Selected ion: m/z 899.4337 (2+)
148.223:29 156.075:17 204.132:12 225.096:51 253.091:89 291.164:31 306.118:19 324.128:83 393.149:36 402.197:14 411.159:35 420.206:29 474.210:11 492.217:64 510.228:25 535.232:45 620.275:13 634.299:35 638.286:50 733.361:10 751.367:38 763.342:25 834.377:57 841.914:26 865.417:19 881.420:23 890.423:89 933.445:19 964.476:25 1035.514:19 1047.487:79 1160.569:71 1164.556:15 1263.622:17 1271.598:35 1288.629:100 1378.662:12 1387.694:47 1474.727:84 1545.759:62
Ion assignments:
204.132 y2
225.096 a2
253.091 b2
291.164 y3
306.118 b3-H2O
324.128 b3
393.149 b4-H2O
402.197 y4-H2O
411.159 b4
420.206 y4
492.217 b5-H2O
510.228 b5
535.232 y5
620.275 b6-H2O
634.299 y6
638.286 b6
733.361 b7-H2O
751.367 b7
763.342 y7
834.377 y8
841.914 y16^2
865.417 b8
890.423 precursor-H2O^2
933.445 y9
964.476 b9
1035.514 b10
1047.487 y10
1160.569 y11
1164.556 b11
1263.622 b12
1271.598 y12-NH3
1288.629 y12
1387.694 y13
1474.727 y14
1545.759 y15
Possible sequences:
#1 DHASVQINVAEVDESGK (near certain)
Mass error: -0.7 ppm; Share of listed intensity explained: 94%; Bonds covered: 15 of 16; Source protein: 40S ribosomal protein S21 (FGENESH: predicted gene_6.340, A0A061ASF9); Protein positions: 28-44; Species: Rhodotorula toruloides; Order not fixed by the main ion series: G16-K17

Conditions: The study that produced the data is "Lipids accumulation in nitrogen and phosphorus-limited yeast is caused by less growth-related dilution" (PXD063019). The study covers Yarrowia lipolytica and Rhodotorula toruloides. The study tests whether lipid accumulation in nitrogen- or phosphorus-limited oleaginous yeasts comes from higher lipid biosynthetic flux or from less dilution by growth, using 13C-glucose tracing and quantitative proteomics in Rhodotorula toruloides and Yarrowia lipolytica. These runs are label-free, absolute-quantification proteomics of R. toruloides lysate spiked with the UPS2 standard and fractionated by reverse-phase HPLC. Conditions of this sample: strain: IFO0880; material: cells; method: label-free data-dependent acquisition, Orbitrap Fusion Lumos. enzyme=trypsin. Fragmentation type: HCD.